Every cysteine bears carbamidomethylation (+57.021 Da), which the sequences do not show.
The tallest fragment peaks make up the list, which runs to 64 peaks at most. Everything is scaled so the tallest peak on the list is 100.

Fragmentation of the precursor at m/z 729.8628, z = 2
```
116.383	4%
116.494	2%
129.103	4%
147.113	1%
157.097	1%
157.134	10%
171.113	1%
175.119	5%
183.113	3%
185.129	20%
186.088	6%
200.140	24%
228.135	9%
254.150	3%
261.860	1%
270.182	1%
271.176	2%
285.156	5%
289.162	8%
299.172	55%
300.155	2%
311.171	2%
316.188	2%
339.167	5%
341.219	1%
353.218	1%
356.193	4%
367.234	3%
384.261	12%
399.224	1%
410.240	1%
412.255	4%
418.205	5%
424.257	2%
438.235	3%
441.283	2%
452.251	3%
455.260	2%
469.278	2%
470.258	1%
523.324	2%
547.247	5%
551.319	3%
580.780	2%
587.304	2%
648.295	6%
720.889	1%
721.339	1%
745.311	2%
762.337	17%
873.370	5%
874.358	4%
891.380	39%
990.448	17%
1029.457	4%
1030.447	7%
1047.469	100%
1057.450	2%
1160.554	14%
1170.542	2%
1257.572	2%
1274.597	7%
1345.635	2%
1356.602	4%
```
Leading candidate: LANIGVENTEENR
Match confidence: firm, 99%
Alternative assignments: n/a
Mods: none
Formula: C59H99N19O24
Monoisotopic mass: 1457.7110 Da
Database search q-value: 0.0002
Peak assignments:
ion	m/z
y9	1047.469
b3	299.172
y7	891.380
internal-NI-CO	200.140
b2	185.129
y6	762.337
y8	990.448
y10	1160.554
a4	384.261
a2	157.134
internal-NI	228.135
y2	289.162
y9-NH3	1030.447
y11	1274.597
y5	648.295
internal-AN	186.088
y1	175.119
y3	418.205
y7-H2O	873.370
internal-NIG	285.156
y4	547.247
internal-GV-CO	129.103
internal-ANIG	356.193
b4	412.255
y9-H2O	1029.457
y7-NH3	874.358
b6-NH3	551.319
b5-NH3	452.251
a3	271.176
y6-NH3	745.311
y11-NH3	1257.572
b5	469.278
y12	1345.635
a5	441.283
y10²⁺	580.780
internal-IG	171.113
internal-IGVE	399.224
internal-IGV	270.182
internal-GV	157.097

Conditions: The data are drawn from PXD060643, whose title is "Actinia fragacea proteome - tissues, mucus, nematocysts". Source organism: Actinia fragacea. Sample details: extract: SDT buffer protein extract, trypsin digest. The sample was digested using trypsin. Instrument used: Q Exactive HF. Fragmentation used: HCD.